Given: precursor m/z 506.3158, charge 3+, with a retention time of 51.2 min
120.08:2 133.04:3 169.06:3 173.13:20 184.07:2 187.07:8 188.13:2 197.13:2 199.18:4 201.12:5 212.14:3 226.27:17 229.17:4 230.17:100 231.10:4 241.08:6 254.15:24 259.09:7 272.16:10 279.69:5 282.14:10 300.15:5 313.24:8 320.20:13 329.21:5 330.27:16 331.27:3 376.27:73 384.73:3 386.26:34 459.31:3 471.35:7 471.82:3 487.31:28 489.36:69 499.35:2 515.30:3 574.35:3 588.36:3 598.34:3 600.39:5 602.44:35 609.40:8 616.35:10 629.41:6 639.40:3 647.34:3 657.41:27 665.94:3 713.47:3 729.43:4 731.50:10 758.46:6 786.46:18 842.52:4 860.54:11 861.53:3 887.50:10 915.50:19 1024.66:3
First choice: (ac)-GSLK(tmt)EELLK(tmt) 99%
Molecular formula: C63[13C]8H123N13[15N]2O20; Precursor mass error: -1.5 ppm; Cleavages seen: 7 of 8; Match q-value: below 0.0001; Protein match: Switch-associated protein 70 (SWAP70, Q9UH65); Location: 2-10; Taxon: Homo sapiens; Residues the ladder does not order: G1-S2
Identified fragments: b(2)-H2O = 169.06, int(SL-CO) = 173.13, b(2) = 187.07, int(SL) = 201.12, cleaved tag = 230.17, int(EE-CO) = 231.10, int(EE-H2O) = 241.08, int(EE) = 259.09, a(3) = 272.16, b(3)-H2O = 282.14, b(3) = 300.15, b(4)-H2O²⁺ = 320.20, b(4)²⁺ = 329.21, y(1) = 376.27, b(5)-H2O²⁺ = 384.73, int(K(tmt)E-CO) = 459.31, y(2)-H2O = 471.35, int(K(tmt)E) = 487.31, y(2) = 489.36, int(K(tmt)EE-H2O) = 598.34, y(6)-H2O²⁺ = 600.39, y(3) = 602.44, y(6)²⁺ = 609.40, int(K(tmt)EE) = 616.35, a(4) = 629.41, b(4)-H2O = 639.40, b(4) = 657.41, y(7)²⁺ = 665.94, y(4)-H2O = 713.47, int(LK(tmt)EE) = 729.43, a(5) = 758.46, b(5) = 786.46, y(5)-H2O = 842.52, a(6) = 887.50, b(6) = 915.50

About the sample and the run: The sample is from Homo sapiens. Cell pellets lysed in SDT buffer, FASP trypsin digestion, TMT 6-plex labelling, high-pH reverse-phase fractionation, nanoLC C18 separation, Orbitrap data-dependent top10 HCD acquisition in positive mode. Conditions of this sample: strain: SaOS-2; material: osteosarcoma cells; tmt mix: MST4 overexpression and empty vector control, three replicates each. For digestion, trypsin was used. Acquisition details: instrument Orbitrap Fusion, fragmentation HCD.